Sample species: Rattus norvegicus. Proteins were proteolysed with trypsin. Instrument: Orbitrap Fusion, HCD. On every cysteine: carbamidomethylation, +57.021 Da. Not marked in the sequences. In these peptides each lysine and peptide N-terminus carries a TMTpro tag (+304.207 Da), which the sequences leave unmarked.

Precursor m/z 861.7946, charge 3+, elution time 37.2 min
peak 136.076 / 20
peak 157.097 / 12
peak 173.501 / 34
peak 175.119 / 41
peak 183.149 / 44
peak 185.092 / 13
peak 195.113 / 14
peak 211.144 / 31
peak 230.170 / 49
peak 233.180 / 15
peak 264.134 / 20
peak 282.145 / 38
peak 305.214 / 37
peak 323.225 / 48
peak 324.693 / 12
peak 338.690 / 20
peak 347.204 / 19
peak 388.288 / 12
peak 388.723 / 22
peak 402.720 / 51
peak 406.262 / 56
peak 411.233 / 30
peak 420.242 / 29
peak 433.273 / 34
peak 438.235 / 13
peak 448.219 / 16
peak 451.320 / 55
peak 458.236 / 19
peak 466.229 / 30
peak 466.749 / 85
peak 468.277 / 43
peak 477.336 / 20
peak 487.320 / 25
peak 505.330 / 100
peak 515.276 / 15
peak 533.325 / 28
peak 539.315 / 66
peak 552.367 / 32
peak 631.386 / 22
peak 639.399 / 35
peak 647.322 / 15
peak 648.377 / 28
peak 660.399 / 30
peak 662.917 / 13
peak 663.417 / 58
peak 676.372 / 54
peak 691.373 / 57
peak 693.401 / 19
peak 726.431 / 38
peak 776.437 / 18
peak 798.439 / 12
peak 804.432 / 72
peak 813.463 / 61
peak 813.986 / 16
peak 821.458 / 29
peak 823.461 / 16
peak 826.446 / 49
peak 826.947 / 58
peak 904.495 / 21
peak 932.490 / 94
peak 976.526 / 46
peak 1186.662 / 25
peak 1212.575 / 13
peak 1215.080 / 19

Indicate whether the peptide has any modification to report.
None to report.

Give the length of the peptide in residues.
18 residues.

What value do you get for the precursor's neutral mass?
By the relation M = (m/z − 1.00728) × 3, M is 2582.362 Da.

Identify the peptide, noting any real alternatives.
YAHQQPPSPSPIYSSSTK 0.99

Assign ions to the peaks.
136.076: Imm-Y
157.097: int. PS-CO
183.149: int. PI-CO
185.092: int. PS
195.113: int. PP
211.144: int. PI
264.134: int. PPS-H2O
282.145: int. PPS
305.214: intact tag
338.690: b3(2+)
402.720: b4(2+)
451.320: y1
458.236: b5-NH3(2+)
466.229: int. PPSPS
466.749: b5(2+)
468.277: b1
515.276: b6(2+)
539.315: b2
552.367: y2
639.399: y3
648.377: a3
676.372: b3
726.431: y4
776.437: a4
804.432: b4
813.463: y5
826.446: y13(2+)
826.947: y13(2+) iso1
904.495: a5
932.490: b5
976.526: y6
1186.662: y8

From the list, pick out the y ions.
y1, y2, y3, y4, y5, y6, y8 and y13.

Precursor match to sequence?
The computed m/z is 861.7948; the error is therefore -0.2 ppm.

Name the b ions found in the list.
b1, b2, b3, b4, b5 and b6.